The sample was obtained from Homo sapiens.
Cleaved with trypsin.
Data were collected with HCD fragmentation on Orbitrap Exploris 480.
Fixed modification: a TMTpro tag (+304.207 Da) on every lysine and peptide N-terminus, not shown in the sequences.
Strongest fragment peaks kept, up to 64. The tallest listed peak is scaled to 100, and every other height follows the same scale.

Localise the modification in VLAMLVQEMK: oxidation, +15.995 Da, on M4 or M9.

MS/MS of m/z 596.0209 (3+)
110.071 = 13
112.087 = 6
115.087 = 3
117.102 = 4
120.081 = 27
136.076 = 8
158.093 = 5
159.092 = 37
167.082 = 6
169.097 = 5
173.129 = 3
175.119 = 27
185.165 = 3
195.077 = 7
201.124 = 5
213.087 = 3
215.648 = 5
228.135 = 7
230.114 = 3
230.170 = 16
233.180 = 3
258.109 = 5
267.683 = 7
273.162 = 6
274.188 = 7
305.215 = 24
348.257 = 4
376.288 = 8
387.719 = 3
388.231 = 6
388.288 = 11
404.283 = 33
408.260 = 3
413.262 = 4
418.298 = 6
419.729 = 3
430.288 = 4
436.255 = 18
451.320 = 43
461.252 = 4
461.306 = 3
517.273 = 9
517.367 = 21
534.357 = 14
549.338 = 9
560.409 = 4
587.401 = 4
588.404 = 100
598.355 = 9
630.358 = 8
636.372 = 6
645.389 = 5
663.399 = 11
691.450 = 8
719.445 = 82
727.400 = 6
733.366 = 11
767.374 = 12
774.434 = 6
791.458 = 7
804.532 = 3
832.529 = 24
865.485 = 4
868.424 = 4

Agreement with y2 at 598.355, b4 at 719.445 and b5 at 832.529 is found for M9 but not for M4. The site is M9, and the peptide is written VLAMLVQEM[+15.9949]K.

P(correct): 0.99
Matched peaks: 588.404 = b3 | 719.445 = b4 | 451.320 = y1 | 404.283 = b1 | 305.215 = cleaved tag | 832.529 = b5 | 517.367 = b2 | 534.357 = y2-64 | 663.399 = y3-64 | 598.355 = y2 | 691.450 = a4 | 376.288 = a1 | 791.458 = y4-64 | 228.135 = internal VQ | 727.400 = y3 | 258.109 = internal QE | 560.409 = a3 | 804.532 = a5 | 230.114 = internal QE-28